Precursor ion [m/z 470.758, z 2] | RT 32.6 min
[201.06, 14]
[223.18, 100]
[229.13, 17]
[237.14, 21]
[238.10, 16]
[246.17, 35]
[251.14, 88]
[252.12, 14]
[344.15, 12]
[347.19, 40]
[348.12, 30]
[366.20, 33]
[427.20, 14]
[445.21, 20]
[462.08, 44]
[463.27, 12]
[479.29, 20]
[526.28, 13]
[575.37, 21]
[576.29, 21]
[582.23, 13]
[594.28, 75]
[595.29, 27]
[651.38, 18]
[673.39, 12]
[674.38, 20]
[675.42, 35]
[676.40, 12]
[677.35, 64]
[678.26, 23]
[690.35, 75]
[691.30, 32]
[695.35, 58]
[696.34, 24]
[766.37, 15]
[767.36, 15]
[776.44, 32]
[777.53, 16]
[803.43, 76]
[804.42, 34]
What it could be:
#1 HLDLDTVK - 99%
Molecular formula: C41H69N11O14
Monoisotopic mass: 939.5025 Da
Cleavages seen: 6 of 7
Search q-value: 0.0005
Taxon: Arabidopsis thaliana
Measured neutral mass: 939.501 Da
Explained peaks: a2 = 223.18, y2-17 = 229.13, y2 = 246.17, b2 = 251.14, y3 = 347.19, b3 = 366.20, y4-17 = 445.21, p-18(2+) = 462.08, b4 = 479.29, y5 = 575.37, b5 = 594.28, b5 M+1 = 595.29, b6-18 = 677.35, b6-18 M+1 = 678.26, y6 = 690.35, y6 M+1 = 691.30, b6 = 695.35, b6 M+1 = 696.34, a7 = 766.37, y7 = 803.43, y7 M+1 = 804.42

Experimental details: Derived from Arabidopsis thaliana. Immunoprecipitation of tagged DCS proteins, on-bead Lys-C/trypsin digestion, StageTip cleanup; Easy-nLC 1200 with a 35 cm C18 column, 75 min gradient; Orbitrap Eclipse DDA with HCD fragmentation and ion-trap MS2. Sample details: genotype: DCS5 overexpression (YFP tag); treatment: immunoprecipitation bait DCS5 (YFP tag). The proteins were cleaved with trypsin. Precursors were fragmented using HCD. Fragment masses are of low resolution, good to about 0.5 m/z.